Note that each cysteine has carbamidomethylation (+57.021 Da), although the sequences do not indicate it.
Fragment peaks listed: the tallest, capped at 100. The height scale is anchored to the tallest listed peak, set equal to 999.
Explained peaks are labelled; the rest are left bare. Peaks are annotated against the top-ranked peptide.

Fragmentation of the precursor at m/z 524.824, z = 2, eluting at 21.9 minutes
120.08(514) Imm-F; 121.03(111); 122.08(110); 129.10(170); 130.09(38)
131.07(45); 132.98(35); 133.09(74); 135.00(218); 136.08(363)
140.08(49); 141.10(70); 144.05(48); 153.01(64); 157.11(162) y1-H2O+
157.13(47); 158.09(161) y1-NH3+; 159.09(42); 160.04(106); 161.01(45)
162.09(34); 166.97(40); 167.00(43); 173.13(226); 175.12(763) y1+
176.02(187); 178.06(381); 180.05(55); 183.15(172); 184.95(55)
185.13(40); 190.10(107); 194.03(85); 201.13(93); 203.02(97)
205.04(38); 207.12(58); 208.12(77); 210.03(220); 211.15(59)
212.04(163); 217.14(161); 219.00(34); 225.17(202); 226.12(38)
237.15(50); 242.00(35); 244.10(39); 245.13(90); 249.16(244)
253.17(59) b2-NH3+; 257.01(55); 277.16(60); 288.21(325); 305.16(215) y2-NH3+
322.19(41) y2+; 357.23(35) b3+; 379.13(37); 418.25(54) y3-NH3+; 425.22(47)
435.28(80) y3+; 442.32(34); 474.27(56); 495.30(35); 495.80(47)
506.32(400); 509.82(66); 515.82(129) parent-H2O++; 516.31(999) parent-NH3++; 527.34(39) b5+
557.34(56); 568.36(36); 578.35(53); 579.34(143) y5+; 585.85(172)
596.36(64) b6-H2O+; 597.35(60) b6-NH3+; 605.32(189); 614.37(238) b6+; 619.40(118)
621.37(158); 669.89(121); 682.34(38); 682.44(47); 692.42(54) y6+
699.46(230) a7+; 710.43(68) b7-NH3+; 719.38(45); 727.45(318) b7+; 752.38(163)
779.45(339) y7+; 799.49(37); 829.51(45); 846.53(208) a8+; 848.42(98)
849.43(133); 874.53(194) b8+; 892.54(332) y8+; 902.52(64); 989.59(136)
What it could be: {"RISIGSLFR": "90%"}
Mods: none; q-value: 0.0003; Taxon: Mus musculus

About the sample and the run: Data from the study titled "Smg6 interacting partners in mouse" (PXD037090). The sample analysed here came from Mus musculus. Sample conditions: material: testis lysate; treatment: immunoprecipitation with anti-SMG7. Digestion was done with trypsin. Fragmentation by HCD; spectra measured on LTQ Orbitrap Elite.